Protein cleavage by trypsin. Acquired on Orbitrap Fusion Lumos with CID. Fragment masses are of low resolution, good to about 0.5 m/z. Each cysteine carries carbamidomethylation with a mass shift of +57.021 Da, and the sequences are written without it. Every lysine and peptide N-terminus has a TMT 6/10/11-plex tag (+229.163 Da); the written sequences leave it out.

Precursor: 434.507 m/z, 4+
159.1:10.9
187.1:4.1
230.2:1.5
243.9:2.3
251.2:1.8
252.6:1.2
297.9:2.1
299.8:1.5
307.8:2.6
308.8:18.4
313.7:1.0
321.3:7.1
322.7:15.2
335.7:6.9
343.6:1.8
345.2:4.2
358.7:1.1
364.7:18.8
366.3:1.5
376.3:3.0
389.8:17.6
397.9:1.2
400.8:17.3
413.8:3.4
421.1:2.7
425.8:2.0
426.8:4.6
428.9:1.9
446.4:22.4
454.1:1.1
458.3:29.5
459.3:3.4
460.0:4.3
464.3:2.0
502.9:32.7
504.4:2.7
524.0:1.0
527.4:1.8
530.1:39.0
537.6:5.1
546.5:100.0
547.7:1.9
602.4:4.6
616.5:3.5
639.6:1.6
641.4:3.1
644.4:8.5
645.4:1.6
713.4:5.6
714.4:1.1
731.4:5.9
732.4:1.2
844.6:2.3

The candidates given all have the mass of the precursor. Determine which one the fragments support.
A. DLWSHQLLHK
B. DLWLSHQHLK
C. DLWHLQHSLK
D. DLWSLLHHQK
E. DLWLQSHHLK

Best fit: D

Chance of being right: 99%
Peak labels: 159.1: imm W, 321.3: y(3) 2+, 322.7: b(3) 2+, 345.2: b(1), 364.7: y(7) 3+, 376.3: y(1), 389.8: y(4) 2+, 413.8: b(5)-H2O 2+, 426.8: y(8) 3+, 446.4: y(5) 2+, 458.3: b(2), 459.3: b(2) isotope, 502.9: y(6) 2+, 504.4: y(2), 546.5: y(7) 2+, 641.4: y(3), 644.4: b(3), 645.4: b(3) isotope, 713.4: b(4)-H2O, 714.4: b(4)-H2O isotope, 731.4: b(4), 732.4: b(4) isotope, 844.6: b(5)